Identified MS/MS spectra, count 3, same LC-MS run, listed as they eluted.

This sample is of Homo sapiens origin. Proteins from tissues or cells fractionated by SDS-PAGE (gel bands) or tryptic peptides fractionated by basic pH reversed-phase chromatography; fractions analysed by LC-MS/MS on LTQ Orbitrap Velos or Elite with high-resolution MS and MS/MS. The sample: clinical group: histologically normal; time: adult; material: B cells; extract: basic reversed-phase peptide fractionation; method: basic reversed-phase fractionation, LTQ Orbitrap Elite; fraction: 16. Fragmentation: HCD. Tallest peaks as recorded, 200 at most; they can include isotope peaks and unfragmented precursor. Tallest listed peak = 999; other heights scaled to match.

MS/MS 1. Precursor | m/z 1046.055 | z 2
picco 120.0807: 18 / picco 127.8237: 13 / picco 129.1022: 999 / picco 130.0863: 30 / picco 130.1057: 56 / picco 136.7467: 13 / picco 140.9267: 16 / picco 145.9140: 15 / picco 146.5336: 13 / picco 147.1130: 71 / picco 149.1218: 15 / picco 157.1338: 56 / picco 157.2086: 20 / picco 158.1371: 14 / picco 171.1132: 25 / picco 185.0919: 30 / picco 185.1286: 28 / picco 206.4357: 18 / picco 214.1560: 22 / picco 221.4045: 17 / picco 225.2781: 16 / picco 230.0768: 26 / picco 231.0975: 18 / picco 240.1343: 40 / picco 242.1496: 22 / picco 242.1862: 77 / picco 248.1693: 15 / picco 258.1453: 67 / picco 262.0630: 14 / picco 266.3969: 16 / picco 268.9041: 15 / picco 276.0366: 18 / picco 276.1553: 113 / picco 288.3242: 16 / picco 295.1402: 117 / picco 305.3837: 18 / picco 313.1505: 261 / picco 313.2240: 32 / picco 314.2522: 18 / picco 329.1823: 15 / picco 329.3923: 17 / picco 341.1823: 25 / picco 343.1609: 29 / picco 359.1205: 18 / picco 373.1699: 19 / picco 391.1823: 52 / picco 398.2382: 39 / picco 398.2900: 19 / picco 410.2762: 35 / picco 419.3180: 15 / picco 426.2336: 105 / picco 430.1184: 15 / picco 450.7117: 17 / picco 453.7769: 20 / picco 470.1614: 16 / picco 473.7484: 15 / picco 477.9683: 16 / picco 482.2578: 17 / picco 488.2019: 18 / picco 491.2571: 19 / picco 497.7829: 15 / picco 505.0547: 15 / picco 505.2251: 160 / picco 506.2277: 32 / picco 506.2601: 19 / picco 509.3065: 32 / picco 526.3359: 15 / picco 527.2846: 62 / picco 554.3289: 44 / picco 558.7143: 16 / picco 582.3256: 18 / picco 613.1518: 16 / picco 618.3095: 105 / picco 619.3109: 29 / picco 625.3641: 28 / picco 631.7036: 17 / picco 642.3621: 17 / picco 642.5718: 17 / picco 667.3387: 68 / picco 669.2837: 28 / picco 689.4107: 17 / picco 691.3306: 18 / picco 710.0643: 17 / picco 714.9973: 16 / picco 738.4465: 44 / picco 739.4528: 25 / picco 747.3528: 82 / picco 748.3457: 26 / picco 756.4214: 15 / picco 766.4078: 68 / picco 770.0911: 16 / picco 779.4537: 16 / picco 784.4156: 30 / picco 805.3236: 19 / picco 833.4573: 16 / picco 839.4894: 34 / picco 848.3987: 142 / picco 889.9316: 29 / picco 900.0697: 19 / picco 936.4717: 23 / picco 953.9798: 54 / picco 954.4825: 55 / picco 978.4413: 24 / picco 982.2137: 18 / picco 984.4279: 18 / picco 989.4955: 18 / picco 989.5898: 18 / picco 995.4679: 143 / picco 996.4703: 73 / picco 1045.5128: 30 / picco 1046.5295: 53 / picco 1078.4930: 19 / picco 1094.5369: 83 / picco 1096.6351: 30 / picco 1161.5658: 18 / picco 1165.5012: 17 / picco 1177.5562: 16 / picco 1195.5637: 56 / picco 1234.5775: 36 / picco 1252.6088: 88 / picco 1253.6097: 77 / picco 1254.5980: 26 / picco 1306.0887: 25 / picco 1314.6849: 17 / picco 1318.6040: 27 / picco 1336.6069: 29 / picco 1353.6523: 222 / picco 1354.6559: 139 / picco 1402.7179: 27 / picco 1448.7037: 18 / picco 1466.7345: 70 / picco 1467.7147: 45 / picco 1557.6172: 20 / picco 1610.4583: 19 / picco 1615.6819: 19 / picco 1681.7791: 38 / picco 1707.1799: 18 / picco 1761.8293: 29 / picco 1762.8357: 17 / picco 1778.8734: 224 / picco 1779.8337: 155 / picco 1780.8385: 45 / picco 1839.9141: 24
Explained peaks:
* 147.1130 = y(1)
* 276.1553 = y(2)
* 391.1823 = y(3)
* 505.2251 = y(4)
* 618.3095 = y(5)
* 747.3528 = y(6)
* 848.3987 = y(7)
* 995.4679 = y(8)
* 1094.5369 = y(9)
* 1252.6088 = y(11)
* 1353.6523 = y(12)
* 1466.7345 = y(13)
* 1778.8734 = y(16)
* 185.1286 = b(2)
* 313.2240 = b(3)
* 410.2762 = b(4)
* 625.3641 = b(6)
* 738.4465 = b(7)
* 839.4894 = b(8)
* 1096.6351 = b(11)
* 129.1022 = y(1)-H2O
* 130.0863 = y(1)-NH3
* 258.1453 = y(2)-H2O
* 373.1699 = y(3)-H2O
* 488.2019 = y(4)-NH3
* 978.4413 = y(8)-NH3
* 157.1338 = a(2)
* 185.0919 = int. PS
* 214.1560 = int. QI-CO
* 230.0768 = int. ND
* 231.0975 = int. TE
* 242.1496 = int. QI
* 242.1862 = int. LK
* 295.1402 = int. PSQ-H2O
* 313.1505 = int. PSQ
* 329.1823 = int. SQI
* 343.1609 = int. LND
* 359.1205 = int. NDE
* 426.2336 = int. PSQI
* 527.2846 = int. PSQIT
* 120.0807 = Imm-F
* 130.1057 = y(1)-H2O 13C
* 158.1371 = a(2) 13C
* 506.2277 = y(4) 13C
* 619.3109 = y(5) 13C
* 739.4528 = b(7) 13C
* 996.4703 = y(8) 13C
* 1253.6097 = y(11) 13C
* 1354.6559 = y(12) 13C
Match: ALKPSQITGTVFTELNDEK
Reliability: confident, 99%
Backbone bonds with an ion: 15 of 18

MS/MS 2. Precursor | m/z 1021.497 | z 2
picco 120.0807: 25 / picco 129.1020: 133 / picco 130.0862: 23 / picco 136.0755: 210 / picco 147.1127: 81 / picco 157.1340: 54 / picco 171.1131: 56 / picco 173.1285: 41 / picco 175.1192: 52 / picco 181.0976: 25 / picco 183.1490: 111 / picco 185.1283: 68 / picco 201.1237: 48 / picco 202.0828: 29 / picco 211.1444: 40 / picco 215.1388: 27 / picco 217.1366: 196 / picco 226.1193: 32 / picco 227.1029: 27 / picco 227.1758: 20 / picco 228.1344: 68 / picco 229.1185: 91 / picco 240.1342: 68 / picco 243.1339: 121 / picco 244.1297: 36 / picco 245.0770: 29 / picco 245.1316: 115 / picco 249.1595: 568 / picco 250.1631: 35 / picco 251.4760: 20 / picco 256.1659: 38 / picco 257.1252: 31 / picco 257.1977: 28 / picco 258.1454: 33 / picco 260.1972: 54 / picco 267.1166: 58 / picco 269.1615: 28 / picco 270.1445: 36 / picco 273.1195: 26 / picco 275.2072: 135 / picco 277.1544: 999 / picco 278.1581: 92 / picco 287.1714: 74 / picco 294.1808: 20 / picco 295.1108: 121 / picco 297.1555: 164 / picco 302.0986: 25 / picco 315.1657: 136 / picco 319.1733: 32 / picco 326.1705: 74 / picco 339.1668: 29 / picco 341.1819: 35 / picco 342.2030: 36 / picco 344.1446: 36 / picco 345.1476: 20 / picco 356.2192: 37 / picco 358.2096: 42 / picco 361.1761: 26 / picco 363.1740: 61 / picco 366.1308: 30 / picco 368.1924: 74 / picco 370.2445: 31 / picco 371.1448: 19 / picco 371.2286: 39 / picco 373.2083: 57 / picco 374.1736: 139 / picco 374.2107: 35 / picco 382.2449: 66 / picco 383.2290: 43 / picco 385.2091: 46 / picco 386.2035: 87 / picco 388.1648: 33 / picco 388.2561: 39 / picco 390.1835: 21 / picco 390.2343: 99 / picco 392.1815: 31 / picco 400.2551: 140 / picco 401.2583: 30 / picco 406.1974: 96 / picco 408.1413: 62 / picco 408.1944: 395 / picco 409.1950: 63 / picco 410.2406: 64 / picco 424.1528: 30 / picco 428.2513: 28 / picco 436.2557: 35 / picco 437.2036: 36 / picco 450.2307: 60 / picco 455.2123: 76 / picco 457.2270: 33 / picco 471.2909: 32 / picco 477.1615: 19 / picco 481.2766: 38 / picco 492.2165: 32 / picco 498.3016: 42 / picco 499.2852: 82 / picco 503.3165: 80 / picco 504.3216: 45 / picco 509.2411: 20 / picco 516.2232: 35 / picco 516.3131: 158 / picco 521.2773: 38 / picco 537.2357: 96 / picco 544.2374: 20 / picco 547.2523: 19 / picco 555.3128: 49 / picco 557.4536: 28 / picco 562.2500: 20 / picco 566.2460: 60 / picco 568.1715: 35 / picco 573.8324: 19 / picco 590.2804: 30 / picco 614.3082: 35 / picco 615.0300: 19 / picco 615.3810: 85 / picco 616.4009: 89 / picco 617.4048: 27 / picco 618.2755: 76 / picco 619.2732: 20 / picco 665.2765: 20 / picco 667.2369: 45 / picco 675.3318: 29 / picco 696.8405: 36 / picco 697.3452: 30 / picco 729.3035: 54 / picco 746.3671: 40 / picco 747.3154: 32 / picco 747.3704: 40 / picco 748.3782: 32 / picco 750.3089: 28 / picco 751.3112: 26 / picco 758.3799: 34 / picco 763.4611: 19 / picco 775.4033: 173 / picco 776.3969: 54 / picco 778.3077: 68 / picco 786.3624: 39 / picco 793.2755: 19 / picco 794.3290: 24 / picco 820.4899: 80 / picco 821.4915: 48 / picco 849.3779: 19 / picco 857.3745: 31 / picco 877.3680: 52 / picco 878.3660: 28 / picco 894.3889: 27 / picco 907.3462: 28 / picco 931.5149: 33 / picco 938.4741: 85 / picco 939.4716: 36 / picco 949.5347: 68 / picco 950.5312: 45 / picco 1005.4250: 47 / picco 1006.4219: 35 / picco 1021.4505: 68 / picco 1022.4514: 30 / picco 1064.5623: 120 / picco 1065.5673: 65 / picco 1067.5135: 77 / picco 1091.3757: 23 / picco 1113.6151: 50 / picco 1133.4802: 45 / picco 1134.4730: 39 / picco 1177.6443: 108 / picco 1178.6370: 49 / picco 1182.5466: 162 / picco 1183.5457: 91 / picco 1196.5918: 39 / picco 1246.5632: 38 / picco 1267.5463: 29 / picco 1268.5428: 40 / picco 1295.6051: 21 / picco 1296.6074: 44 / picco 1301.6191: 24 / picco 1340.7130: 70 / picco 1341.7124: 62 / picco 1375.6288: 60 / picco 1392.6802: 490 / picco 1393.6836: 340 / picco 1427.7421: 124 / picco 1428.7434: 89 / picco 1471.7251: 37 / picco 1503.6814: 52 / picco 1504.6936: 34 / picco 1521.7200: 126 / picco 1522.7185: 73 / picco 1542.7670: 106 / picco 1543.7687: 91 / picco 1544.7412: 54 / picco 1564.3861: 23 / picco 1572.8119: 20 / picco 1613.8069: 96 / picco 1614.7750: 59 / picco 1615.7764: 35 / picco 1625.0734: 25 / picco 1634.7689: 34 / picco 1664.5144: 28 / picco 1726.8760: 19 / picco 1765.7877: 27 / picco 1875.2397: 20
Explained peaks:
* 147.1127 = y(1)
* 260.1972 = y(2)
* 388.2561 = y(3)
* 516.3131 = y(4)
* 615.3810 = y(5)
* 775.4033 = y(6)
* 938.4741 = y(7)
* 1067.5135 = y(8)
* 1182.5466 = y(9)
* 1392.6802 = y(11)
* 696.8405 = y(11) 2+
* 1521.7200 = y(12)
* 277.1544 = b(2)
* 408.1944 = b(3)
* 521.2773 = b(4)
* 129.1020 = y(1)-H2O
* 130.0862 = y(1)-NH3
* 370.2445 = y(3)-H2O
* 371.2286 = y(3)-NH3
* 498.3016 = y(4)-H2O
* 499.2852 = y(4)-NH3
* 758.3799 = y(6)-NH3
* 390.1835 = b(3)-H2O
* 1765.7877 = b(14)-NH3
* 249.1595 = a(2)
* 183.1490 = int. PI-CO
* 211.1444 = int. PI
* 215.1388 = int. IE-CO
* 217.1366 = int. MI-CO
* 227.1029 = int. EP
* 228.1344 = int. VQ
* 243.1339 = int. IE
* 245.0770 = int. DE
* 245.1316 = int. MI
* 257.1252 = int. QQ
* 267.1166 = int. YM-CO
* 295.1108 = int. YM
* 326.1705 = int. PID
* 374.1736 = int. MIE
* 388.1648 = int. C(cam)VQ
* 408.1413 = int. DEY
* 455.2123 = int. EPID
* 516.2232 = int. C(cam)VQQ
* 537.2357 = int. YMIE
* 568.1715 = int. DEYC(cam)
* 618.2755 = int. PIDEY
* 778.3077 = int. PIDEYC(cam)
* 136.0755 = Imm-Y
* 250.1631 = a(2) 13C
* 278.1581 = b(2) 13C
* 409.1950 = b(3) 13C
* 619.2732 = int. PIDEY 13C
* 697.3452 = y(11) 2+ 13C
* 939.4716 = y(7) 13C
* 1183.5457 = y(9) 13C
* 1393.6836 = y(11) 13C
* 1522.7185 = y(12) 13C
Match: IYMIEPIDEYC(cam)VQQLK
Reliability: fairly confident, 90%
Backbone bonds with an ion: 13 of 15
Apparently also in the isolation window: LDLDIPVQHYVPEFPEK (2+), giving b(2) 229.1185, b(3) 342.2030, y(3) 373.2083, b(4) 457.2270, y(6) 746.3671

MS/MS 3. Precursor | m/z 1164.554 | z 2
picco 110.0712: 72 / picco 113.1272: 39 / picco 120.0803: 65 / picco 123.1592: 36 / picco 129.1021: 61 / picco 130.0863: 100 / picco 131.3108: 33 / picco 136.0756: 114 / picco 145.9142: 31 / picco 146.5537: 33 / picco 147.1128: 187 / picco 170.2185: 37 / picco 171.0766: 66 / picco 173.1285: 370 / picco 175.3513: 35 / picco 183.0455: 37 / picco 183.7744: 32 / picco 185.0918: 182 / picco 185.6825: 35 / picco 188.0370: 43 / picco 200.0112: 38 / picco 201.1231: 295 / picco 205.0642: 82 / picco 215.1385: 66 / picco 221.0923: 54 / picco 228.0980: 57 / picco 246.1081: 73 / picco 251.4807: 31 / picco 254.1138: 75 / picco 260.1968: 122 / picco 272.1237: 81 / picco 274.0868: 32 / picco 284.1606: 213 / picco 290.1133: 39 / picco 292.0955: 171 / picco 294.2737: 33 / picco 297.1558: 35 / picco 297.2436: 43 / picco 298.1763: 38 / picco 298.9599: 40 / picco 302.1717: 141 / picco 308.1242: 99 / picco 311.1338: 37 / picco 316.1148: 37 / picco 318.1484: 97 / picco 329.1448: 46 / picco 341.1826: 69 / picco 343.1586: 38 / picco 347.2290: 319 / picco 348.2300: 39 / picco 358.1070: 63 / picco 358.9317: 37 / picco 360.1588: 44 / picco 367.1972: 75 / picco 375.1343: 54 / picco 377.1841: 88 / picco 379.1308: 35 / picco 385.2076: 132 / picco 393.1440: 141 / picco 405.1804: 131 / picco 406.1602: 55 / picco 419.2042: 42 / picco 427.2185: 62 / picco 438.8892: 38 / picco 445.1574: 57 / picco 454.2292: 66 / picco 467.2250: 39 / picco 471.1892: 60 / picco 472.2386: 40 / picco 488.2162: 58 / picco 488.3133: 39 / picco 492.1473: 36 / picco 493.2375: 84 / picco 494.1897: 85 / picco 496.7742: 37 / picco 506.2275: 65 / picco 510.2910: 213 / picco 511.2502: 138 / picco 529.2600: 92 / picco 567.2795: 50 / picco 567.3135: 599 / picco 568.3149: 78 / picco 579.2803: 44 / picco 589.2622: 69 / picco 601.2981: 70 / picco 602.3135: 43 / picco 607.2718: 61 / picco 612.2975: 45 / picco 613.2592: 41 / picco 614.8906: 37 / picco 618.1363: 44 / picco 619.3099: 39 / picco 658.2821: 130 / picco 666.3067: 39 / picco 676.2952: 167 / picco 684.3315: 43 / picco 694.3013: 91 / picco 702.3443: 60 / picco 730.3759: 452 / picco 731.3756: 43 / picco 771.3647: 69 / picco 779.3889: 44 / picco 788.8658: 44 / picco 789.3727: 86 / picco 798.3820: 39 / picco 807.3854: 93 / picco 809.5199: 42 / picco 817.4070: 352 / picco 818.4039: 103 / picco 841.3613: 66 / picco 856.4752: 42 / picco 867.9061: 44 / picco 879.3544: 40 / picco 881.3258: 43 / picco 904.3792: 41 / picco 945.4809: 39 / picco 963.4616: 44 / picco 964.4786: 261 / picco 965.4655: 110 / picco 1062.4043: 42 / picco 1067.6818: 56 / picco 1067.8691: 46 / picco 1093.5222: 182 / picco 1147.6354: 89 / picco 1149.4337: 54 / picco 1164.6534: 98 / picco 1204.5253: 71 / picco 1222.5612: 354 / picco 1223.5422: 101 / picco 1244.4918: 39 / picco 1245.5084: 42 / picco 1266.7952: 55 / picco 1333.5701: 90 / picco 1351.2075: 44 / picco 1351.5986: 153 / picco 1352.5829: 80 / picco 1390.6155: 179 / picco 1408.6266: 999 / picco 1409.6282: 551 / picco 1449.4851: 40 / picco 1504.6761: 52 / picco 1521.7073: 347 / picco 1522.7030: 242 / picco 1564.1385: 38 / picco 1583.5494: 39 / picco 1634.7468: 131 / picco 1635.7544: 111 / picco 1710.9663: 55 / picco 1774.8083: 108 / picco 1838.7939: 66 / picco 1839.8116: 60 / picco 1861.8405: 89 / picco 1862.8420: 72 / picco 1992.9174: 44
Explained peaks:
* 147.1128 = y(1)
* 260.1968 = y(2)
* 347.2290 = y(3)
* 510.2910 = y(4)
* 567.3135 = y(5)
* 730.3759 = y(6)
* 817.4070 = y(7)
* 964.4786 = y(8)
* 1093.5222 = y(9)
* 1222.5612 = y(10)
* 1351.5986 = y(11)
* 1408.6266 = y(12)
* 1521.7073 = y(13)
* 201.1231 = b(2)
* 302.1717 = b(3)
* 694.3013 = b(7)
* 807.3854 = b(8)
* 129.1021 = y(1)-H2O
* 130.0863 = y(1)-NH3
* 1390.6155 = y(12)-H2O
* 1504.6761 = y(13)-NH3
* 284.1606 = b(3)-H2O
* 385.2076 = b(4)-H2O
* 472.2386 = b(5)-H2O
* 529.2600 = b(6)-H2O
* 789.3727 = b(8)-H2O
* 856.4752 = b(9)-CH4SO
* 173.1285 = a(2)
* 205.0642 = int. GM(ox)
* 215.1385 = int. LT
* 221.0923 = int. YG
* 228.0980 = int. TSG-H2O
* 246.1081 = int. TSG
* 274.0868 = int. SGM(ox)-H2O
* 290.1133 = int. SYG-H2O
* 292.0955 = int. SGM(ox)
* 308.1242 = int. SYG
* 316.1148 = int. GEE
* 318.1484 = int. GM(ox)L
* 393.1440 = int. TSGM(ox)
* 405.1804 = int. SGM(ox)L
* 406.1602 = int. EEF
* 445.1574 = int. GEEE
* 471.1892 = int. SYGY
* 120.0803 = Imm-F
* 136.0756 = Imm-Y
* 348.2300 = y(3) 13C
* 568.3149 = y(5) 13C
* 731.3756 = y(6) 13C
* 818.4039 = y(7) 13C
* 1409.6282 = y(12) 13C
* 1522.7030 = y(13) 13C
Match: SLTTSGM(ox)LLGEEEFSYGYSLK
Reliability: confident, 99%
Backbone bonds with an ion: 16 of 20